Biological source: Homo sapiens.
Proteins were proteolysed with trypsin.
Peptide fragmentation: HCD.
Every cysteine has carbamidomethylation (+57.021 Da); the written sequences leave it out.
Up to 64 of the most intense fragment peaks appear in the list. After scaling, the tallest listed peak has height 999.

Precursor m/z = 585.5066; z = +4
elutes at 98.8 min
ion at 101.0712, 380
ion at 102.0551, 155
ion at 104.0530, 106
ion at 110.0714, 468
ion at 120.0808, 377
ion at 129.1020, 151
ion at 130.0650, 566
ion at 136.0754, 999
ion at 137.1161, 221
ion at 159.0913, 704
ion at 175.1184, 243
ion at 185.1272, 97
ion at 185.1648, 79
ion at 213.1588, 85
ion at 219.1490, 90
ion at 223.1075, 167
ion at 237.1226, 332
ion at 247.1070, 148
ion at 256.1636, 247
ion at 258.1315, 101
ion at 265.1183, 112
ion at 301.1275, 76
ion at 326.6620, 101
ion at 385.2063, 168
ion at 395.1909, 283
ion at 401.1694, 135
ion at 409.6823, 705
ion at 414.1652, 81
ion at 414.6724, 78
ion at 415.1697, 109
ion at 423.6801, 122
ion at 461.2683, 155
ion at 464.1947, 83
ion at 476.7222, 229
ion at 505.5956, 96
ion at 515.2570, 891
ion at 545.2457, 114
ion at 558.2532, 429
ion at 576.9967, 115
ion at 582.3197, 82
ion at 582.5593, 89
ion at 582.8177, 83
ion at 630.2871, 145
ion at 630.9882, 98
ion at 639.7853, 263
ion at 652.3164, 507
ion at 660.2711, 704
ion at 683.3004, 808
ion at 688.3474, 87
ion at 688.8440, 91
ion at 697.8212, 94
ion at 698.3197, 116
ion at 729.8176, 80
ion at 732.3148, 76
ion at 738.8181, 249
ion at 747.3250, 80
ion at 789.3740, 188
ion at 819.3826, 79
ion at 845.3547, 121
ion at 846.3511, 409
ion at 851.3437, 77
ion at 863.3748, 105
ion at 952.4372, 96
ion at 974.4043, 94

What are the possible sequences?
- [Gln->pyro-Glu]-QYNRDWQSYYYHHPQDR 99%

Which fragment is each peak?
- 101.0712: immonium Q
- 110.0714: immonium H
- 136.0754: immonium Y
- 159.0913: immonium W
- 175.1184: y1
- 247.1070: a2
- 258.1315: y4²⁺
- 301.1275: internal-YH
- 326.6620: y5²⁺
- 395.1909: y6²⁺
- 414.1652: internal-SYY
- 414.6724: b6-H2O²⁺
- 415.1697: b6-NH3²⁺
- 423.6801: b6²⁺
- 464.1947: internal-YYH
- 476.7222: y7²⁺
- 515.2570: y4
- 545.2457: b4
- 558.2532: y8²⁺
- 639.7853: y9²⁺
- 652.3164: y5
- 660.2711: b5
- 683.3004: y10²⁺
- 738.8181: y11-NH3²⁺
- 747.3250: y11²⁺
- 789.3740: y6
- 846.3511: b6
- 952.4372: y7
- 974.4043: b7

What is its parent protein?
Heterogeneous nuclear ribonucleoprotein U-like protein 2 (HNRNPUL2, Q1KMD3), residues 717 to 733.

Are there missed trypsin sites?
Cleavage did not occur after R4; the total is 1.

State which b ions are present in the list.
b4, b5, b6 and b7.